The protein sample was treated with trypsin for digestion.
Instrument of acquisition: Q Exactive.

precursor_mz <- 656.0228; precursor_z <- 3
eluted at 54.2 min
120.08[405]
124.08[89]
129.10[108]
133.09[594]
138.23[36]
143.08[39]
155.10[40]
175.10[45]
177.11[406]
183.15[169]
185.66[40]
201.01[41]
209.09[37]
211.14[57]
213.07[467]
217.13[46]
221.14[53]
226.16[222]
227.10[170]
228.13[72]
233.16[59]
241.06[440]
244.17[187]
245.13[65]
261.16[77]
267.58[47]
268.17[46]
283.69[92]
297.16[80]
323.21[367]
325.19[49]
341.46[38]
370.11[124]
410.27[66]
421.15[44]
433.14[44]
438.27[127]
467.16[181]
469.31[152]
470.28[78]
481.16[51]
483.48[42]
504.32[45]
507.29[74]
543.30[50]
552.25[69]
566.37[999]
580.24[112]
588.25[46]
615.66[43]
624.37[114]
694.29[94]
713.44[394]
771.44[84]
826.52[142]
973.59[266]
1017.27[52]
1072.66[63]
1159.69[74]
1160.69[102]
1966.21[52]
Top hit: C(+39.99)PEPLGGLSVFIFPPKPK [75%]
Measured neutral mass: 1965.047 Da
Peak annotations: imm(F) = 120.08 | y(1)-H2O = 129.10 | int. PL-CO = 183.15 | int. PE-H2O = 209.09 | int. PL = 211.14 | a(2) = 213.07 | int. FP-CO = 217.13 | y(2)-H2O = 226.16 | int. PE = 227.10 | int. LGG = 228.13 | int. FI-CO = 233.16 | b(2) = 241.06 | y(2) = 244.17 | int. FP = 245.13 | int. FI = 261.16 | int. PLG = 268.17 | y(5) 2+ = 283.69 | int. PPK = 323.21 | int. PLGG = 325.19 | b(3) = 370.11 | int. PLGGL = 438.27 | b(4) = 467.16 | y(4) = 469.31 | int. FPPK = 470.28 | int. VFIF = 507.29 | a(5) = 552.25 | y(5) = 566.37 | b(5) = 580.24 | b(7) = 694.29 | y(6) = 713.44 | y(7) = 826.52 | y(8) = 973.59 | y(9) = 1072.66 | y(10) = 1159.69 | y(10) iso1 = 1160.69